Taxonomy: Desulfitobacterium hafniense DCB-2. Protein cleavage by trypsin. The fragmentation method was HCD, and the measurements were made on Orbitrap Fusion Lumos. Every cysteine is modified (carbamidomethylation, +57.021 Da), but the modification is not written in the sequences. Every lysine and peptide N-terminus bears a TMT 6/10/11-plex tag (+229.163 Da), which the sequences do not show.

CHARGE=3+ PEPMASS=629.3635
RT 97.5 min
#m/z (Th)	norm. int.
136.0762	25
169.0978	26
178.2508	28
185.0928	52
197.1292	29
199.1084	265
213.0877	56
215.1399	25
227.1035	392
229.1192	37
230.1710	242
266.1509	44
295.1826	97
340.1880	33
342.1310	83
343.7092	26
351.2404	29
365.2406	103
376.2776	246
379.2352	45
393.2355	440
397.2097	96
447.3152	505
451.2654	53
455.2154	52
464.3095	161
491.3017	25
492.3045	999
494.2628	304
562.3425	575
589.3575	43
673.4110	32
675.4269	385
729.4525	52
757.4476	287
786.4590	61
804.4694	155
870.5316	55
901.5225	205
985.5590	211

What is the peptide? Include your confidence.
YVPPALDPEIDAK, near certain, 99%

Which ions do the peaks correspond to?
376.2776: y1+, 447.3152: y2+, 562.3425: y3+, 675.4269: y4+, 804.4694: y5+, 901.5225: y6+, 451.2654: y6++, 393.2355: b1+, 492.3045: b2+, 589.3575: b3+, 757.4476: b5+, 870.5316: b6+, 985.5590: b7+, 786.4590: y5-H2O+, 365.2406: a1+, 464.3095: a2+, 729.4525: a5+, 169.0978: int(PA), 185.0928: int(DP-CO), 197.1292: int(VP), 199.1084: int(PE-CO), 213.0877: int(DP), 227.1035: int(PE), 229.1192: int(LD), 266.1509: int(PPA), 340.1880: int(PEI), 342.1310: int(DPE), 379.2352: int(PPAL), 397.2097: int(PALD), 455.2154: int(LDPE), 494.2628: int(PPALD), 136.0762: imm. Y, 230.1710: whole tag

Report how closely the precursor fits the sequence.
Theoretical m/z = 629.3607, thus error = +4.5 ppm.

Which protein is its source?
Glycine betaine methyltransferase (mtgB, Q24SP7), residues 452 to 464.

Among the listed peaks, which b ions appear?
b1, b2, b3, b5, b6 and b7.